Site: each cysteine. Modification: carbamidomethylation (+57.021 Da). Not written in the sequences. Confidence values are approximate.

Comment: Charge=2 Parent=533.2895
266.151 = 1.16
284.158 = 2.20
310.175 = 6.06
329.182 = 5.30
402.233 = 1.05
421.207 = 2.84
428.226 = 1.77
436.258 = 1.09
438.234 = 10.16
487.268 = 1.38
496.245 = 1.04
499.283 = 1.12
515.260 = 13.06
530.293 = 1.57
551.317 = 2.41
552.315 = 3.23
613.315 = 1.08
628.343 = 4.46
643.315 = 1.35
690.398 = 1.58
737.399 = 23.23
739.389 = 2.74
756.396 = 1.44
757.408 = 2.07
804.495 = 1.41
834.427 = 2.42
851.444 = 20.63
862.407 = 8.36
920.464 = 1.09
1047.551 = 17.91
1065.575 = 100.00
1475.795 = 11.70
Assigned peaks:
- 310.175: y_2 +YK
- 438.234: y_3 +Q
- 551.317: y_4 +I
- 737.399: y_5 +W
- 851.444: y_6 +N
- 329.182: b_2 +K(+86.04)N
- 515.260: b_3 +W
- 628.343: b_4 +I
- 756.396: b_5 +Q
- 421.207: y_3-NH3
- 487.268: a_3
- 1065.575: prec
- 428.226: int WIQ
Top candidate: K(+86.04)NWIQYK 0.90
Chemical formula: C51H76N12O13
Theoretical neutral mass: 1064.5655 Da
Cleavages seen: 5 of 6
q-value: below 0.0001
Protein match: Fibrinogen gamma chain (Fgg, Q8VCM7)
Species: Mus musculus
Residues whose order the peaks leave open: Y6-K7

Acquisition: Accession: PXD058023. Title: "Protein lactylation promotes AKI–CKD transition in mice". Taxon: Mus musculus. Sample details: material: kidney. The protease used was trypsin. Instrument used: timsTOF Pro. The software merged each recognised isotope cluster into one peak at charge 1.